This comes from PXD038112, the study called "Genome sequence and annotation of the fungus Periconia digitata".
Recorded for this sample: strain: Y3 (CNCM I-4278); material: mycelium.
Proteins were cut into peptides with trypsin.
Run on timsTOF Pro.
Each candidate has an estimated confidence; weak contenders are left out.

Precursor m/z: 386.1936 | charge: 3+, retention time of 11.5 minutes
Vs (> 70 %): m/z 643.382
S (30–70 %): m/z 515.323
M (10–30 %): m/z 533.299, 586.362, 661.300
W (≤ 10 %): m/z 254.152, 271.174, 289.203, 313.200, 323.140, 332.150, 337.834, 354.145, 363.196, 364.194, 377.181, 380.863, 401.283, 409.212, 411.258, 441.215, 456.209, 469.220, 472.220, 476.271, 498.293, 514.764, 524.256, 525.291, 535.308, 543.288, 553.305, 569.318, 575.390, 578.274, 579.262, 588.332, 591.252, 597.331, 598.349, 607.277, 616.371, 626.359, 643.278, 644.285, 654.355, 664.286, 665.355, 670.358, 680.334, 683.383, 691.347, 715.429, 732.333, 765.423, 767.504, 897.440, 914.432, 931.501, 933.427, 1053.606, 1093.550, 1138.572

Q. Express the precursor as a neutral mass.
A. 1155.559 Da, found by subtracting 1.00728 from the m/z and multiplying the difference by 3.

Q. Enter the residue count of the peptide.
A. 10 amino acid residues.

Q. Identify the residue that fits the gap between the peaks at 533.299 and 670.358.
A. The difference is 137.059, which corresponds to histidine (H), residue mass 137.059.

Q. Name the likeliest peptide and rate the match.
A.
#1 QPNFHGITSR [almost certain, 99%]

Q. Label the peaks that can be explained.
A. 363.196 = y3, 533.299 = y5, 670.358 = y6, 409.212 = y7 2+, 514.764 = y9 2+, 469.220 = b4-H2O, 332.150 = b6-H2O 2+

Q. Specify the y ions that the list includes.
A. y3, y5, y6, y7 and y9.

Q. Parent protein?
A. Uncharacterized protein (PDIGIT_LOCUS4194, A0A9W4UAH7), residues 138 to 147.

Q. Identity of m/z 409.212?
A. At m/z 409.212 the ion is y7 2+, which denotes the last 7 residues (FHGITSR), charge 2+.

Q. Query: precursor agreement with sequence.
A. The m/z calculates to 386.2001, so the error is -16.9 ppm.